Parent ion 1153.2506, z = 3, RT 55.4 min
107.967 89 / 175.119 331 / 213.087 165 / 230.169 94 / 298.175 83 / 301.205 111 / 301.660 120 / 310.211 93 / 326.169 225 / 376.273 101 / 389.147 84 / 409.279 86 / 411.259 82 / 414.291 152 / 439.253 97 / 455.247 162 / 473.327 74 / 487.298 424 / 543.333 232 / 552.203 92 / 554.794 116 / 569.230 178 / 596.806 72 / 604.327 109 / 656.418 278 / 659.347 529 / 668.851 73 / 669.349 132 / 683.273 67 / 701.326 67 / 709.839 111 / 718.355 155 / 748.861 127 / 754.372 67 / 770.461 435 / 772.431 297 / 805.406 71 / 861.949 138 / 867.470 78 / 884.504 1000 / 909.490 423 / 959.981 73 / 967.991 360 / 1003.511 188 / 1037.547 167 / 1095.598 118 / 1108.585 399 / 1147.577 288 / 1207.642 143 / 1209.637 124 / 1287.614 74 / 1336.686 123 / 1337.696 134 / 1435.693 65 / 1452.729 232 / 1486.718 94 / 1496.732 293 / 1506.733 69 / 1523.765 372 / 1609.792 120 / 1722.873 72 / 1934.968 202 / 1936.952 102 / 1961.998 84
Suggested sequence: [TMT6plex]-ALEINNPNNQDAPDLIC[Carbamidomethyl]EVAQHLGDNVVR
Confidence: very high, 99%
PTMs: a TMT 6/10/11-plex tag on the N-terminus and carbamidomethylation on C17; Calculated monoisotopic mass: 3456.7259 Da; Precursor mass error: +1.2 ppm; Bonds covered: 23 of 28; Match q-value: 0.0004; Source protein: ATP synthase subunit beta (atpD, A0A6P1ZNR4); Taxon: Oceanidesulfovibrio marinus; Precursor neutral mass: 3456.730 Da; Specificity: one end was not made by the enzyme; Order not shown by the fragments: P7-N8, P13-D14, G24-D25, N26-V28
Peaks accounted for: {"175.119": "y1", "213.087": "int(PD)", "230.169": "cleaved tag", "301.205": "b1", "326.169": "int(PDL)", "389.147": "int(C[Carbamidomethyl]EV)", "414.291": "b2", "439.253": "int(PDLI)", "455.247": "y8++", "487.298": "y4", "543.333": "b3", "554.794": "y10++", "569.230": "int(PNNQD)", "604.327": "y11++", "656.418": "b4", "659.347": "y6", "668.851": "y12++", "748.861": "y13++", "770.461": "b5", "772.431": "y7", "805.406": "y14++", "861.949": "y15++", "867.470": "b6-NH3", "884.504": "b6", "909.490": "y8", "967.991": "y17++", "1003.511": "y18++", "1037.547": "y9", "1095.598": "b8", "1108.585": "y10", "1147.577": "p-NH3+++", "1207.642": "y11", "1209.637": "b9", "1287.614": "y23++", "1336.686": "y12", "1337.696": "b10", "1435.693": "b11-NH3", "1452.729": "b11", "1496.732": "y13", "1506.733": "b12-NH3", "1523.765": "b12", "1609.792": "y14", "1722.873": "y15", "1934.968": "y17", "1961.998": "b16"}

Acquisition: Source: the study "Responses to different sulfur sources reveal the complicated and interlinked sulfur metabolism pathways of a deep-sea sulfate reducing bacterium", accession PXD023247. The biological material was derived from Oceanidesulfovibrio marinus. Recorded for this sample: run type: fraction series; strain: CS1; material: cells. Proteolytic enzyme: trypsin. Instrument: Q Exactive Plus, HCD.